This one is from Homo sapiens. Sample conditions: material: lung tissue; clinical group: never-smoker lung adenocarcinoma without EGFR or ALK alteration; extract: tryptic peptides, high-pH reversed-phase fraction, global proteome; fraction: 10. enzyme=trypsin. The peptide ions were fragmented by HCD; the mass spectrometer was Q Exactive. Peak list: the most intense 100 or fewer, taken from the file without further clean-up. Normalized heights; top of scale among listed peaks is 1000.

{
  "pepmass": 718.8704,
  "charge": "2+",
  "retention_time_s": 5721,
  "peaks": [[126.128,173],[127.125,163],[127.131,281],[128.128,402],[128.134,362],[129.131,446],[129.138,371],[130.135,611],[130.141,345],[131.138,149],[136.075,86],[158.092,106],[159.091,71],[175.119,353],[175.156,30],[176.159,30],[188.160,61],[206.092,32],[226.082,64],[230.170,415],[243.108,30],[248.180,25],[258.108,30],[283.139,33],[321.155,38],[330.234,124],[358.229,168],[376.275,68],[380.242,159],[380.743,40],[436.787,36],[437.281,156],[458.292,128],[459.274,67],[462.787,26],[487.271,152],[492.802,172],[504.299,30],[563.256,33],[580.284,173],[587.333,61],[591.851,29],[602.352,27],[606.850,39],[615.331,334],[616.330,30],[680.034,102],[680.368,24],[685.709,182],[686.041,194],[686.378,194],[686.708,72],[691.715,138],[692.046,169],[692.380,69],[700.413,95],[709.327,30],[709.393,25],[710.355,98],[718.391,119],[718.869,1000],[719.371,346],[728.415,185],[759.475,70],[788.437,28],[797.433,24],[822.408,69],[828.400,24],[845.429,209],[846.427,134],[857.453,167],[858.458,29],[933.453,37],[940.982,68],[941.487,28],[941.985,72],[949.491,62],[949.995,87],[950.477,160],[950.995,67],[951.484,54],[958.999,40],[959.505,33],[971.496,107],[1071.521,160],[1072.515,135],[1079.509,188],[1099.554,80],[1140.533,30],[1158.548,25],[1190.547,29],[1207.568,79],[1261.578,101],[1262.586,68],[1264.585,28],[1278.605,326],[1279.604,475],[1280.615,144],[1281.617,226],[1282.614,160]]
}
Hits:
1. [+229.1629]-QEQIENQYR (confidence 99%)
Mods: a TMT 6/10/11-plex tag on the N-terminus
Formula: C58[13C]4H98N17[15N]O21
Theoretical neutral mass: 1435.7258 Da
Mass error: +0.3 ppm
Share of listed intensity explained: 59%
Bonds covered: 8 of 8
Organism: Homo sapiens
Order taken from the database: none
Fragment matches: 126.13 reporter, 127.13 reporter, 127.13 reporter, 128.13 reporter, 128.13 reporter, 129.13 reporter, 129.14 reporter, 130.14 reporter, 130.14 reporter, 131.14 reporter, 136.08 Y immonium, 158.09 y1-17, 175.12 y1, 230.17 cleaved tag, 321.16 y2-17, 330.23 a1, 358.23 b1, 459.27 a2, 487.27 b2, 563.26 y4-17, 580.28 y4, 587.33 a3, 615.33 b3, 616.33 b3 isotope, 709.33 y5, 710.36 precursor-17^2, 718.87 precursor^2, 719.37 precursor^2 isotope, 728.42 b4, 822.41 y6, 857.45 b5, 858.46 b5 isotope, 933.45 y7-17, 950.48 y7, 951.48 y7 isotope, 971.50 b6, 1079.51 y8, 1099.55 b7